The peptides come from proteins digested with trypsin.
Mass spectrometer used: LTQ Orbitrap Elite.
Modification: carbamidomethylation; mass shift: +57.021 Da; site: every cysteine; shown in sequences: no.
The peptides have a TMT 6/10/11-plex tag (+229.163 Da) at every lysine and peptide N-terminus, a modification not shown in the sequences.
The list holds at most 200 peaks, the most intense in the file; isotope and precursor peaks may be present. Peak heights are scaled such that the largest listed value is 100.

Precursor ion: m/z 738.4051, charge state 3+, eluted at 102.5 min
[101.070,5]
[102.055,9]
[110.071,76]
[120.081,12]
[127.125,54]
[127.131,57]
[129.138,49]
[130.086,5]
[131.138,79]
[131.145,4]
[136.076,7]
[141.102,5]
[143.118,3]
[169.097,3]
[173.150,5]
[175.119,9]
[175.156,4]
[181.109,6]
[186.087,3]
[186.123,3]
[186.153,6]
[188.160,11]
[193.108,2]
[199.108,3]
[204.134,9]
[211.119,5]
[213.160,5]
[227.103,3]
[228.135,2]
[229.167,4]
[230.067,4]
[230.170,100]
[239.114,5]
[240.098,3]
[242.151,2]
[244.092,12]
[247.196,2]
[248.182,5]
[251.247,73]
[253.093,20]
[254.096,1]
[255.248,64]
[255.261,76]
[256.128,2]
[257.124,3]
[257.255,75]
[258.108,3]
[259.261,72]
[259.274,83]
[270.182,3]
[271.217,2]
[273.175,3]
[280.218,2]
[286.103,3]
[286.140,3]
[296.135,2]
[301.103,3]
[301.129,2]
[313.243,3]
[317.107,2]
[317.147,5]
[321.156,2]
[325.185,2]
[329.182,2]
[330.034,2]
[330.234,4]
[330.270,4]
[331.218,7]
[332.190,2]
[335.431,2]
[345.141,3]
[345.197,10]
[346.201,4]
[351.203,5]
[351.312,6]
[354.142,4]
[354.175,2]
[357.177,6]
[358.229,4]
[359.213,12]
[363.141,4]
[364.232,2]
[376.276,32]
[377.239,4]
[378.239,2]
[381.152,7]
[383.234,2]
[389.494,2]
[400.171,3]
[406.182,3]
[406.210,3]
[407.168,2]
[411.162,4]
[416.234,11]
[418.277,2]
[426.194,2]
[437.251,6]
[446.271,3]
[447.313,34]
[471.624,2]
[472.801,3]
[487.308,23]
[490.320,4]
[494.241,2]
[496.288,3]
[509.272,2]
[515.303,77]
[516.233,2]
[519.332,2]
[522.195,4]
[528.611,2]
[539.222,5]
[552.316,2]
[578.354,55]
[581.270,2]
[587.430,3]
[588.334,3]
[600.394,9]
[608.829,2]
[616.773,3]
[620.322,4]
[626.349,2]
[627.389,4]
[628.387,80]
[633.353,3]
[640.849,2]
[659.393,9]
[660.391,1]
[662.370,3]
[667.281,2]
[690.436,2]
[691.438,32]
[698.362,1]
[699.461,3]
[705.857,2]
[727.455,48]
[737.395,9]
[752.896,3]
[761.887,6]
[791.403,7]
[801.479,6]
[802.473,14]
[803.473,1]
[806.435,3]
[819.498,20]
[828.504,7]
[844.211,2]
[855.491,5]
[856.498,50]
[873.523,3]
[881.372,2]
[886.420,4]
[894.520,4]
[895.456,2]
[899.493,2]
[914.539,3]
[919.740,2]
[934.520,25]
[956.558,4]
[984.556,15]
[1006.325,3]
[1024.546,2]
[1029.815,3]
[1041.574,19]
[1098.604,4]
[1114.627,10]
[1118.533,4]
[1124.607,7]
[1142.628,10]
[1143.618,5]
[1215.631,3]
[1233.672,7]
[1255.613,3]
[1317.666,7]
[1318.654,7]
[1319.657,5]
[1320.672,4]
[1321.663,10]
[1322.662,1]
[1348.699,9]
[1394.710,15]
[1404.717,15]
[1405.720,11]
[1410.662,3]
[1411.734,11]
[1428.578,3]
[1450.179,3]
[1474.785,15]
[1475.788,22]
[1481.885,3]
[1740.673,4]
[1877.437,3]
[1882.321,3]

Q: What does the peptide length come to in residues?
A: Residues: 16.

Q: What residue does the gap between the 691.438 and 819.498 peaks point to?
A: The peaks are 128.060 apart, matching glutamine (Q) with residue mass 128.059.

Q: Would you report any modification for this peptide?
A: No.

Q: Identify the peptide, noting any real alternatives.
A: EGVIVEQGTHDQLMAK
Confidence in the match: very high

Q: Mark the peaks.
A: 230.170 = whole tag, 628.387 = b4, 131.138 = reporter ion, 515.303 = b3, 110.071 = H immonium, 127.131 = reporter ion, 578.354 = y3, 127.125 = reporter ion, 856.498 = b6, 129.138 = reporter ion, 727.455 = b5, 447.313 = y2, 376.276 = y1, 691.438 = y4, 934.520 = y6, 487.308 = a3, 253.093 = int HD, 819.498 = y5, 1041.574 = b8, 1394.710 = b11, 984.556 = b7, 802.473 = y5-NH3, 359.213 = b1, 244.092 = int DQ, 416.234 = b2, 1142.628 = b9, 1114.627 = a9, 102.055 = E immonium, 600.394 = a4, 381.152 = int HDQ, 1124.607 = b9-H2O, 828.504 = a6, 331.218 = a1, 357.177 = int VEQ, 761.887 = b12++, 213.160 = int VI, 101.070 = Q immonium, 211.119 = int TH-CO, 239.114 = int TH, 411.162 = int GTHD, 354.142 = int THD, 956.558 = a7, 131.145 = reporter ion, 240.098 = int EQ-H2O, 699.461 = a5, 258.108 = int EQ, 186.087 = int QG, 270.182 = int GVI, 1024.546 = b8-NH3, 899.493 = y14++, 296.135 = int GTH, 242.151 = int QL, 254.096 = int HD 13C, 803.473 = y5-NH3 13C

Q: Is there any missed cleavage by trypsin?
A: Count: 0.

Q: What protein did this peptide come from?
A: ATP-binding cassette, subfamily B (MDR/TAP), member 1 (MGAL_10B000800, A0A8B6DW57), residues 657 to 672; the same sequence is also encoded elsewhere (other genes: 2).

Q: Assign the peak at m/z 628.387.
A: The ion b4 gives the peak at m/z 628.387; it corresponds to the first 4 residues (EGVI), charge 1+.